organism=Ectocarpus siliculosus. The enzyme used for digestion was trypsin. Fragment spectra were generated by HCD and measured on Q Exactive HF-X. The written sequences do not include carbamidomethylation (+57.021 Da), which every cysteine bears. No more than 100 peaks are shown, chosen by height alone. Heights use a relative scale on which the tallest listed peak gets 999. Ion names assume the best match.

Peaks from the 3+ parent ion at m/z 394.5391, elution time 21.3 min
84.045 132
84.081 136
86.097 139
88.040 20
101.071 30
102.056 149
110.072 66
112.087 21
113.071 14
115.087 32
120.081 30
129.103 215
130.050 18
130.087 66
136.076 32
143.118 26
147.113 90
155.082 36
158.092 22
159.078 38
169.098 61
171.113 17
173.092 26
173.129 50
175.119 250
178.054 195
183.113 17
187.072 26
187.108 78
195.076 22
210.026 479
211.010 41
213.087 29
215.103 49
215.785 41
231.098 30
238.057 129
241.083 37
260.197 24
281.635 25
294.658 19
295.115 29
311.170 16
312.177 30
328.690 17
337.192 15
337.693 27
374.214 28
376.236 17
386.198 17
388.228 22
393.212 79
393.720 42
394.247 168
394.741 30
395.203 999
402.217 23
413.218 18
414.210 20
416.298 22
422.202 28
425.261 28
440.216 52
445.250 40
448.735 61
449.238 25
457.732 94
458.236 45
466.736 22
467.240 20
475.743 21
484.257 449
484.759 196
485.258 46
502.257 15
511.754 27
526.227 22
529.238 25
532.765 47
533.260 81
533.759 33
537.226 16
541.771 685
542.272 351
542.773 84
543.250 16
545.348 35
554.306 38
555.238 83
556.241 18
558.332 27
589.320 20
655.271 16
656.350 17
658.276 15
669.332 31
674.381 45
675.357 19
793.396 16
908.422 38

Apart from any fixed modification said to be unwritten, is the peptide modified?
No, none.

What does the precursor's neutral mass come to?
It is 1180.595 Da, since (m/z − 1.00728) × 3 gives that value.

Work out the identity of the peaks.
175.119  y1+ +R
312.177  y2+ +H
425.261  y3+ +L
554.306  y4+ +E
669.332  y5+ +D
413.218  y6++ +R
448.735  y7++ +A
484.257  y8++ +A
541.771  y9++ +D
215.103  b2+ +VD
158.092  y1-NH3+
475.743  y8-NH3++
532.765  y9-H2O++
533.260  y9-NH3++
187.108  a2+
414.210  internal DAAR
84.045  imm. E-H2O
86.097  imm. L/I
88.040  imm. D
102.056  imm. E
110.072  imm. H
112.087  imm. R-NH3
449.238  y7++ isotope
484.759  y8++ isotope
485.258  y8++ 2nd isotope
533.759  y9-NH3++ isotope
542.272  y9++ isotope
542.773  y9++ 2nd isotope

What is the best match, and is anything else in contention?
VDAARDELHR
Reliability: 99%

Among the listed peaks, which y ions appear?
y1, y2, y3, y4, y5, y6, y7, y8 and y9.

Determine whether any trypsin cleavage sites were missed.
The missed-cleavage count is 1, with no cut after R5.

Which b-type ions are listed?
b2.